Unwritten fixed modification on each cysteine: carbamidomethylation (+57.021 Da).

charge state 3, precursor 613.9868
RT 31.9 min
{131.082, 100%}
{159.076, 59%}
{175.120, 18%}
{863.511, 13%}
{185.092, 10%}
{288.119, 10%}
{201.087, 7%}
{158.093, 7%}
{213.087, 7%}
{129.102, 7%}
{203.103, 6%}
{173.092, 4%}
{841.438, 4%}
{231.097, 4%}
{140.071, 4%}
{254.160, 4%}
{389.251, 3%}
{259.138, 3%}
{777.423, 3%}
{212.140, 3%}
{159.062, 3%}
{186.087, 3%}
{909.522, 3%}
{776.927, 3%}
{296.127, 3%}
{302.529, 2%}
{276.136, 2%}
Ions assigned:
mz,ion
175.120,y1 +R
389.251,y3 +LT
863.511,y7
776.927,y13 2+
841.438,y14 2+ +E
159.076,b2 +SA
288.119,b3 +E
158.093,y1-NH3
259.138,y2-NH3
131.082,a2
173.092,int AE-CO
185.092,int TT-H2O
201.087,int AE
203.103,int TT
213.087,int ET-H2O
231.097,int ET
254.160,int RP
777.423,y13 2+ M+1
Candidate peptides: {"SAETTTTERPTYILTR": "90%"}
PTMs: none
Formula: C78H130N22O29
Calculated monoisotopic mass: 1838.9374 Da
Bond coverage: 5 of 15
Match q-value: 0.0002
Precursor neutral mass: 1838.939 Da
Residues the ladder does not order: S1-A2, T4-R9, P10-I13, L14-T15

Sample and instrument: The sample was sourced from Microbacterium sp. Experimental condition: strain: HG3. The enzyme used for digestion was trypsin. The data come from Q Exactive HF.